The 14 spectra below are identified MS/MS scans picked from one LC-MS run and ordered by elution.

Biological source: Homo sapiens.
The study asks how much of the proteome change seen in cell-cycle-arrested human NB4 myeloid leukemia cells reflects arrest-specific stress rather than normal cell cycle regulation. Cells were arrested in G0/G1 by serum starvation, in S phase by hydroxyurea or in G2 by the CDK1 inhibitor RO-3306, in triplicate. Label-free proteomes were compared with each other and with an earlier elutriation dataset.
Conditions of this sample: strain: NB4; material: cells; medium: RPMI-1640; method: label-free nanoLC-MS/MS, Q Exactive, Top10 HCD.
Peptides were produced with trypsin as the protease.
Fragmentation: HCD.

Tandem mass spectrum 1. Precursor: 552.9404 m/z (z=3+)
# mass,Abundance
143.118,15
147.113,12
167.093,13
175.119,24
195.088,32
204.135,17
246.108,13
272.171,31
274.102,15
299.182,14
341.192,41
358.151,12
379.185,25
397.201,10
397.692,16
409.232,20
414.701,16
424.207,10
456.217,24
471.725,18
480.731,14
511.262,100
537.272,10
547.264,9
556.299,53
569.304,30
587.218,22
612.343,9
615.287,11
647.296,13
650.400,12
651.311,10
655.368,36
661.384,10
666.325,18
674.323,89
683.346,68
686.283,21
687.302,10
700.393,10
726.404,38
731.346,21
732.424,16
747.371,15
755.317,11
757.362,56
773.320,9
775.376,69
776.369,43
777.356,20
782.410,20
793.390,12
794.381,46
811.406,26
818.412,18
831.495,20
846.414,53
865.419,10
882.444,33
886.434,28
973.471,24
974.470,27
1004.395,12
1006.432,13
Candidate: [Carbamyl]-VRPDYTAQNLDHGK
Confidence in the match: 99%
Bonds covered: 11 of 13
Source protein: Small ribosomal subunit protein mS34 (MRPS34, P82930)
Ions assigned:
147.11: y1
167.09: internal HG-28
195.09: internal HG
204.14: y2
299.18: b2
341.19: y3
379.19: b6-18^2
397.20: y7-18^2
397.69: y7-17^2
414.70: b7-18^2
456.22: y4
511.26: b4
547.26: precursor-17^3
569.30: y5
666.33: y6-17
674.32: b5
683.35: y6
757.36: b6-18
775.38: b6
793.39: y7-18
794.38: y7-17
811.41: y7
818.41: a7
846.41: b7
865.42: y8-17
882.44: y8
974.47: b8

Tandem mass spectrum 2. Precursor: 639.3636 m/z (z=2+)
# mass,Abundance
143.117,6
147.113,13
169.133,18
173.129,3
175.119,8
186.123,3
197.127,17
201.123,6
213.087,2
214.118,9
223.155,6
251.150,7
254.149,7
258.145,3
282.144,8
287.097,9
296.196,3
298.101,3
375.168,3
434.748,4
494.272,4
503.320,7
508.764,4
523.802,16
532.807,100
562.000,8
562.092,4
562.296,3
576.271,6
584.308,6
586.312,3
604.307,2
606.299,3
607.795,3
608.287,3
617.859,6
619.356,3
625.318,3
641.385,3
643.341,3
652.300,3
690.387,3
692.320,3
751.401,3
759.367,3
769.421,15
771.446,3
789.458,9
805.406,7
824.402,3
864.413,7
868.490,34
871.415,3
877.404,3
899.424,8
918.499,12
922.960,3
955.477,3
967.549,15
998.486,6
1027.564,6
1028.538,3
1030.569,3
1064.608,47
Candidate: [Carbamyl]-GIPVVEHKVEK
Confidence in the match: 99%
Bonds covered: 6 of 10
Ions assigned:
147.11: y1
169.13: internal PV-28
186.12: a2
197.13: internal PV
214.12: b2
258.15: y2-18
296.20: internal PVV
434.75: y7^2
494.27: internal VEHK
503.32: y4
523.80: y9-18^2
532.81: y9^2
562.30: internal PVVEH
769.42: y6
868.49: y7
967.55: y8
1064.61: y9

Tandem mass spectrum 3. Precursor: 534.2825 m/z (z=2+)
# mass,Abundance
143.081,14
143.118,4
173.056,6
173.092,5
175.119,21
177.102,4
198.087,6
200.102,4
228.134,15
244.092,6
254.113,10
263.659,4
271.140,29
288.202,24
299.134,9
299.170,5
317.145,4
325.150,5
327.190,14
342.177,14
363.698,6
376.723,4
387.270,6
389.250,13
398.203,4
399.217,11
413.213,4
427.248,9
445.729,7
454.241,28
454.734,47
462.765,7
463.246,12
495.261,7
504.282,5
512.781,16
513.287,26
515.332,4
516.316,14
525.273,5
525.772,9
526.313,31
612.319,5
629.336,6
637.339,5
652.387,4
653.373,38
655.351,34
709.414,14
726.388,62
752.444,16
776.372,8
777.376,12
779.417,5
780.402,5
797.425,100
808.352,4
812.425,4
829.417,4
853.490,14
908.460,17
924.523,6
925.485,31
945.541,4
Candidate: [Carbamyl]-VQAAEHTLR
Confidence in the match: 99%
Bonds covered: 8 of 8
Source protein: Ubiquitin-like modifier-activating enzyme 5 (UBA5, Q9GZZ9)
Ions assigned:
143.08: b1
175.12: y1
200.10: internal QA
254.11: b2-17
263.66: y4^2
271.14: b2
288.20: y2
325.15: b3-17
342.18: b3
363.70: y6^2
389.25: y3
399.22: y7^2
413.21: b4
454.24: y8-18^2
454.73: y8-17^2
463.25: y8^2
525.27: precursor-18^2
525.77: precursor-17^2
526.31: y4
637.34: y5-18
655.35: y5
726.39: y6
779.42: y7-18
780.40: y7-17
797.43: y7
908.46: y8-17
925.49: y8

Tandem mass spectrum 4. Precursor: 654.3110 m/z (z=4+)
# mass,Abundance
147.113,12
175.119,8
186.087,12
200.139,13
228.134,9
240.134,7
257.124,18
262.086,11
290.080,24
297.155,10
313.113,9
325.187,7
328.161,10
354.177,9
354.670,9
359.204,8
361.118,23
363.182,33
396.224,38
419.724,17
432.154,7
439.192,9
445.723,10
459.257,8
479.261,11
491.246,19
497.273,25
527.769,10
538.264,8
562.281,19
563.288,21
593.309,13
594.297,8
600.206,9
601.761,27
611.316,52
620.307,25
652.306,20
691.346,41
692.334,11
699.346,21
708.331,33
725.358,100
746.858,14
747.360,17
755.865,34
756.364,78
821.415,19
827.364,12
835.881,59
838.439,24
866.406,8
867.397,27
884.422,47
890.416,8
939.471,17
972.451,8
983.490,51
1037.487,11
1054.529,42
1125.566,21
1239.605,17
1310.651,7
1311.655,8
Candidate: [Acetyl]-M[Oxidation]VAAATNNLC[Carbamidomethyl]EAANAAVQGHASQEK
Confidence in the match: 90%
Bonds covered: 14 of 24
Source protein: Talin-1 (TLN1, Q9Y490)
Ions assigned:
147.11: y1
186.09: internal AN
200.14: internal NL-28
228.13: internal NL
257.12: internal AAN
262.09: internal C[Carbamidomethyl]E-28
290.08: internal C[Carbamidomethyl]E
328.16: internal AANA
361.12: internal C[Carbamidomethyl]EA
432.15: internal C[Carbamidomethyl]EAA
491.25: y4
527.77: y10^2
562.28: y5
563.29: y11^2
620.31: y12^2
691.35: y14^2
699.35: y6
746.86: y15-18^2
747.36: y15-17^2
755.87: y15^2
756.36: y7
827.36: y16-17^2
835.88: y16^2
866.41: y8-18
867.40: y8-17
884.42: y8
983.49: y9
1054.53: y10
1125.57: y11
1239.61: y12
1310.65: y13
1311.66: y13 13C

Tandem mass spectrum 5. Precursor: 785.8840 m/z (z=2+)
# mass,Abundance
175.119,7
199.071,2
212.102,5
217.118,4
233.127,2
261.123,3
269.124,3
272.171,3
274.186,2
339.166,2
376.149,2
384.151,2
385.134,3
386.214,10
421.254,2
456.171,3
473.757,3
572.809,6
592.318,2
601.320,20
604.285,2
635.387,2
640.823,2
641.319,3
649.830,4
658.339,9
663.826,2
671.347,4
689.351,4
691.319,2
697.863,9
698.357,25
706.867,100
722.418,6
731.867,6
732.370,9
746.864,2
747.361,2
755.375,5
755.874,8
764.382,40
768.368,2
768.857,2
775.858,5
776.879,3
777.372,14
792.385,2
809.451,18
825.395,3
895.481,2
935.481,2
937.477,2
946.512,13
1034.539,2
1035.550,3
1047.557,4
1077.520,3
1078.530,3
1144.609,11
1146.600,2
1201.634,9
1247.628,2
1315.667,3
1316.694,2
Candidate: [Carbamyl]-DPNGPTHSSTLFVR
Confidence in the match: 99%
Bonds covered: 12 of 13
Source protein: Telomeric repeat-binding factor 2-interacting protein 1 (TERF2IP, Q9NYB0)
Ions assigned:
175.12: y1
212.10: internal PN
269.12: internal PNG
274.19: y2
421.25: y3
473.76: y8^2
572.81: y10^2
592.32: y11-18^2
601.32: y11^2
604.29: internal PNGPTH
635.39: y5
649.83: y12-17^2
658.34: y12^2
697.86: y13-18^2
698.36: y13-17^2
706.87: y13^2
722.42: y6
776.88: precursor-18^2
777.37: precursor-17^2
809.45: y7
946.51: y8
1047.56: y9
1144.61: y10
1201.63: y11
1315.67: y12

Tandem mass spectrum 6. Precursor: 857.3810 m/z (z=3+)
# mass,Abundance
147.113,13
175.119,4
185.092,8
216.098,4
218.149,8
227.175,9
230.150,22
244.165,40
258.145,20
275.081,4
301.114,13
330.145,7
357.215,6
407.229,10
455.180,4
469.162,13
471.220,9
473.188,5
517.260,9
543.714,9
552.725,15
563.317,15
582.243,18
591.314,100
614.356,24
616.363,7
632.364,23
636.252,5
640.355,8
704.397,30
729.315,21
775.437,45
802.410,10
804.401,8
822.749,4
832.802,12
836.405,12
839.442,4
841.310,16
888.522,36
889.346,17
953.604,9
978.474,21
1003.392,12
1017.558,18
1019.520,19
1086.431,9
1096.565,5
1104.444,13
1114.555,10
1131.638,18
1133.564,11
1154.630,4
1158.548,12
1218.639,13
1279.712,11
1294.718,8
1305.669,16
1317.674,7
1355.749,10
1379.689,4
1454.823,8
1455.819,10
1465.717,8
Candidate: NC[Carbamidomethyl]GHIFC[Carbamidomethyl]NTC[Carbamidomethyl]SSNELALPSYPK as its M+1 isotope
Confidence in the match: 90%
Bonds covered: 17 of 21
Source protein: RUN and FYVE domain-containing protein 1 (RUFY1, Q96T51)
Ions assigned:
147.11: y1
185.09: internal PS
216.10: internal NT
244.17: y2
275.08: b2
407.23: y3
469.16: b4
543.71: b9-18^2
552.73: b9^2
582.24: b5
591.31: y5
704.40: y6
729.32: b6
775.44: y7
832.80: b14-17^2
841.31: b14^2
888.52: y8
889.35: b7
1003.39: b8
1017.56: y9
1086.43: b9-18
1104.44: b9
1218.64: y11
1305.67: y12

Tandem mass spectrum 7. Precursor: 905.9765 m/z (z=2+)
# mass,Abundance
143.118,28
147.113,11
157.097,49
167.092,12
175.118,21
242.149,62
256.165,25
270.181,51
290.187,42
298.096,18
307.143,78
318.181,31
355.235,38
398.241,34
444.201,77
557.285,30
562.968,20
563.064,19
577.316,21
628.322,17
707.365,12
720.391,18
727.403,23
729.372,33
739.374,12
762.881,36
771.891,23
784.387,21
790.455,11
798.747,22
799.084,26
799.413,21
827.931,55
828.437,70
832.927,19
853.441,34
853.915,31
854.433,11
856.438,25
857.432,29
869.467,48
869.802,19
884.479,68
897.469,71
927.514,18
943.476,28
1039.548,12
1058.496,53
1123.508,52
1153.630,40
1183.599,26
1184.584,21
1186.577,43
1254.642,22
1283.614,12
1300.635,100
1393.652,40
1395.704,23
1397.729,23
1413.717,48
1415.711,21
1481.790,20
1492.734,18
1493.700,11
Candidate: [Carbamyl]-ILQINKDDVTALHC[Carbamidomethyl]K
Confidence in the match: 99%
Bonds covered: 14 of 14
Source protein: Signal recognition particle subunit SRP72 (SRP72, O76094)
Ions assigned:
147.11: y1
157.10: b1
242.15: internal LQ
270.18: b2
298.10: internal HC[Carbamidomethyl]
307.14: y2
355.24: internal LQI
398.24: b3
444.20: y3
557.29: y4
628.32: y5
707.37: y12^2
729.37: y6
762.88: y13-17^2
827.93: y14^2
828.44: y7
832.93: b14^2
897.47: precursor-17^2
943.48: y8
1058.50: y9
1186.58: y10
1283.61: y11-17
1300.64: y11
1395.70: y12-18
1413.72: y12

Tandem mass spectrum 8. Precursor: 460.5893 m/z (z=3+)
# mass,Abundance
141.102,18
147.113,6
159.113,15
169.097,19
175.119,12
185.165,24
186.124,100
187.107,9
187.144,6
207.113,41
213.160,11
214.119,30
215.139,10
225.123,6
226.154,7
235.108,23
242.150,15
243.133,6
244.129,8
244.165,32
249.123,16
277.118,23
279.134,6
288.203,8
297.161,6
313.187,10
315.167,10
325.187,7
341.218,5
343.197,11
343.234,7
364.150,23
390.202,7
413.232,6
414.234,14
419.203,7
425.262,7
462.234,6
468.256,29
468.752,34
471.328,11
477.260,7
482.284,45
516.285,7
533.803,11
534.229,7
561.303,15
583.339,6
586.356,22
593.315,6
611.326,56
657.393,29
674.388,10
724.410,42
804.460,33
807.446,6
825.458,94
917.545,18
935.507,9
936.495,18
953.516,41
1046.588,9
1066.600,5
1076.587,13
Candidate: NVVLQTLEGHLR as its M+1 isotope
Confidence in the match: 85%
Bonds covered: 10 of 11
Source protein: Flotillin-2 (FLOT2, Q14254)
Ions assigned:
175.12: y1
185.17: internal VL-28
186.12: a2
187.14: internal TL-28
213.16: internal VL
214.12: b2
215.14: internal TL
225.12: internal LE-18
242.15: internal LQ
243.13: internal LE
288.20: y2
297.16: y5-18^2
313.19: b3
325.19: internal LQT-18
341.22: internal VLQ
343.20: internal LQT
413.23: y7^2
425.26: y3
468.26: y8-18^2
468.75: y8-17^2
477.26: y8^2
482.28: y4
533.80: y9^2
583.34: y10^2
593.32: y5-18
611.33: y5
724.41: y6
807.45: y7-18
825.46: y7
935.51: y8-18
936.50: y8-17
953.52: y8
1066.60: y9

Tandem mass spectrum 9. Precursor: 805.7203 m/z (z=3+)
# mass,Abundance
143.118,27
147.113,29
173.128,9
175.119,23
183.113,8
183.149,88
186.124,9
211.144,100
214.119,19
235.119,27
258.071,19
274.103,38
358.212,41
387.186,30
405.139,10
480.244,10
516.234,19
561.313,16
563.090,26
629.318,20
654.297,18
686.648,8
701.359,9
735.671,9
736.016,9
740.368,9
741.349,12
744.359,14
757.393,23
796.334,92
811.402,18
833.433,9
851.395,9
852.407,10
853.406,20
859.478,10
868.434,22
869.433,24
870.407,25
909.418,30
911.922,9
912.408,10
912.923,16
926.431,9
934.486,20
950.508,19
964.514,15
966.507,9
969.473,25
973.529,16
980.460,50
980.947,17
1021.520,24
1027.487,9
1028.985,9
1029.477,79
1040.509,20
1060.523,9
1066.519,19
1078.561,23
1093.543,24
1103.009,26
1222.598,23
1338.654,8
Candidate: PLFPHVLC[Carbamidomethyl]HNC[Carbamidomethyl]AVEFNFGQ[Deamidated]K
Confidence in the match: 95%
Bonds covered: 11 of 19
Source protein: Heterogeneous nuclear ribonucleoprotein U (HNRNPU, Q00839)
Ions assigned:
147.11: y1
183.15: a2
211.14: b2
358.21: b3
480.24: y4
686.65: y17^3
735.67: y18^3
741.35: y6
744.36: internal PHVLC[Carbamidomethyl]H
870.41: y7
912.41: y15^2
964.51: b8
969.47: y8
980.95: y16^2
1029.48: y17^2
1040.51: y9
1103.01: y18^2

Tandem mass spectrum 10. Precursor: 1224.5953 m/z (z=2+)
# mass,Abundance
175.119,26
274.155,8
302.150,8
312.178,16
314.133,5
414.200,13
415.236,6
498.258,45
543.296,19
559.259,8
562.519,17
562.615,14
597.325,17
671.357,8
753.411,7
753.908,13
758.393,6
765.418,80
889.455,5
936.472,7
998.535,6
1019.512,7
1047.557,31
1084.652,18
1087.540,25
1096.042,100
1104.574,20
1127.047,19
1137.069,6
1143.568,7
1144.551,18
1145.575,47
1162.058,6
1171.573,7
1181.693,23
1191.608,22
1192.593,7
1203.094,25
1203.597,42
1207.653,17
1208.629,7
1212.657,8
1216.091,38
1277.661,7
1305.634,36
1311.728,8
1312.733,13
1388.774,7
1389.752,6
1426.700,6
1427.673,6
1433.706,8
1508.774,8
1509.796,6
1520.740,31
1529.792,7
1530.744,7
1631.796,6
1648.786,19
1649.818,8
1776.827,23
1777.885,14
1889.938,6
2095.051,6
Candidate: [Carbamyl]-DVPGFLQQSQNSGPGQPAVWHR
Confidence in the match: 99%
Bonds covered: 15 of 21
Source protein: 26S proteasome non-ATPase regulatory subunit 13 (PSMD13, Q9UNM6)
Ions assigned:
175.12: y1
302.15: internal PGF
312.18: y2
415.24: internal PGFL
498.26: y3
543.30: internal PGFLQ
559.26: b5
597.33: y4
765.42: y6
936.47: y17-18^2
1047.56: y9
1087.54: y10-17
1096.04: y20^2
1104.57: y10
1137.07: y21-17^2
1145.58: y21^2
1191.61: y11
1216.09: precursor-17^2
1305.63: y12
1433.71: y13
1520.74: y14
1648.79: y15
1889.94: y17

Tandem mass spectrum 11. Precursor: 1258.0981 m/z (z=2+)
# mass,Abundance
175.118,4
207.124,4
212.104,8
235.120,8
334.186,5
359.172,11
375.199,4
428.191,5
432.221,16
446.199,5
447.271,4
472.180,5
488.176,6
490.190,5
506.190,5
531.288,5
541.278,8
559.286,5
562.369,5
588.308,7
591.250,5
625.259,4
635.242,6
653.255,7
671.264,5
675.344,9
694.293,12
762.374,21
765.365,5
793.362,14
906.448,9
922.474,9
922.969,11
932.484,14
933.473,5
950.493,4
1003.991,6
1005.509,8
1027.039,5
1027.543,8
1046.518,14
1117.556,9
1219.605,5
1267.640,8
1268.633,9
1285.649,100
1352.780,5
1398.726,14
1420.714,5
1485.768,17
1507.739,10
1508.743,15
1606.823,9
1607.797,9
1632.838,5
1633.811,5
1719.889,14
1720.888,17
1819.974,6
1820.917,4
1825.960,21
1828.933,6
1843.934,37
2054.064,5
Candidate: ESGFSYPNFSLPAANGLSSGVGGGGGK as its M+1 isotope
Confidence in the match: 90%
Bonds covered: 15 of 26
Source protein: Nuclear pore complex protein Nup153 (NUP153, P49790)
Ions assigned:
212.10: internal PN
359.17: internal PNF
375.20: y5
432.22: y6
490.19: b5-18
531.29: y7
559.29: y14^2
588.31: y8
653.26: b6-18
671.26: b6
675.34: y9
762.37: y10
922.47: y21^2
922.97: y21^2 13C
932.48: y12
1003.99: y22^2
1046.52: y13
1117.56: y14
1267.64: y16-18
1268.63: y16-17
1285.65: y16
1398.73: y17
1485.77: y18
1632.84: y19
1843.93: y21

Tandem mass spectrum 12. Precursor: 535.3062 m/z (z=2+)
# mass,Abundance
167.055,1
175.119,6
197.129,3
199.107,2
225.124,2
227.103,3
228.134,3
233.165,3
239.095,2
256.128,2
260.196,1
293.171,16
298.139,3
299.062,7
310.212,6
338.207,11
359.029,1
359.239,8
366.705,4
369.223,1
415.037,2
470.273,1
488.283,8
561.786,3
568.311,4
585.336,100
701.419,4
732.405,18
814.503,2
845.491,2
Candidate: [Gln->pyro-Glu]-QIIFPEALR
Confidence in the match: 99%
Bonds covered: 6 of 8
Source protein: Serine/threonine-protein kinase SMG1 (SMG1, Q96Q15)
Ions assigned:
175.12: y1
197.13: a2
199.11: internal PE-28
225.12: b2
227.10: internal PE
293.17: y5^2
298.14: internal PEA
310.21: a3
338.21: b3
359.24: y3
366.71: y6^2
470.27: y4-18
488.28: y4
568.31: y5-17
585.34: y5
732.41: y6
845.49: y7

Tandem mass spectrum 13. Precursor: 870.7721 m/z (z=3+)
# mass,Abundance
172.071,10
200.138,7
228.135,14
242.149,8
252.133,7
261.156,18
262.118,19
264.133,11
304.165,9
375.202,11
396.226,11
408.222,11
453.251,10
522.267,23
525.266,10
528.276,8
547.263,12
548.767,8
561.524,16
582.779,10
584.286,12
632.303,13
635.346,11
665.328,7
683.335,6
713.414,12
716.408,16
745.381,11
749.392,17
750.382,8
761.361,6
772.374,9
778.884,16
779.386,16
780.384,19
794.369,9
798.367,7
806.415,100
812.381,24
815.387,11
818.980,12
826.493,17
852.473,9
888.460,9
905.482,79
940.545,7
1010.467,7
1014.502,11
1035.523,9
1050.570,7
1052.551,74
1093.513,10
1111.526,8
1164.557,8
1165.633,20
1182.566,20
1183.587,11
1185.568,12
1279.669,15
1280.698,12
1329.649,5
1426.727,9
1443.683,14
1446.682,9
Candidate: [Acetyl]-QKVEGTEPTTAFNLFVGNLNFNK
Confidence in the match: 90%
Bonds covered: 11 of 22
Source protein: Nucleolin (NCL, P19338)
Ions assigned:
172.07: internal GN
200.14: internal NL-28
228.14: internal NL
261.16: y2
262.12: internal FN
304.17: internal FVG
375.20: y6^2
408.22: y3
453.25: y8^2
522.27: y4
548.77: b10-17^2
584.29: b11-17^2
632.30: internal PTTAFN
635.35: y5
749.39: y6
806.42: y7
888.46: y8-17
905.48: y8
1035.52: y9-17
1052.55: y9
1165.63: y10
1279.67: y11
1426.73: y12

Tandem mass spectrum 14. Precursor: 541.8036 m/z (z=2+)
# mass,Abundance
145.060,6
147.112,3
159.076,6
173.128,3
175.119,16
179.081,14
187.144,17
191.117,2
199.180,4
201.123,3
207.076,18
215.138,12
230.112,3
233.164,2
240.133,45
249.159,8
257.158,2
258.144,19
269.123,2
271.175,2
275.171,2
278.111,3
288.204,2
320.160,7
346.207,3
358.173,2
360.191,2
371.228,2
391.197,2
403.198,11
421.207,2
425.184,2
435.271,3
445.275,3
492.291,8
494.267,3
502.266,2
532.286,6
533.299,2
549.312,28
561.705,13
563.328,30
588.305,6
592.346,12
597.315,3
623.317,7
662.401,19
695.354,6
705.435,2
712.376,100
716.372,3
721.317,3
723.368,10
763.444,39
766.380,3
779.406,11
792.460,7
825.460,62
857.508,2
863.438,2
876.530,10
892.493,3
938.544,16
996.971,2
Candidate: [Carbamyl]-TLLYNFIR
Confidence in the match: 99%
Bonds covered: 7 of 7
Source protein: Dymeclin (DYM, Q7RTS9)
Ions assigned:
145.06: b1
175.12: y1
240.13: b2-18
258.14: b2
271.18: y2-17
278.11: internal YN
288.20: y2
371.23: b3
391.20: internal LYN
435.27: y3
532.29: y4-17
549.31: y4
695.35: y5-17
712.38: y5
825.46: y6
938.54: y7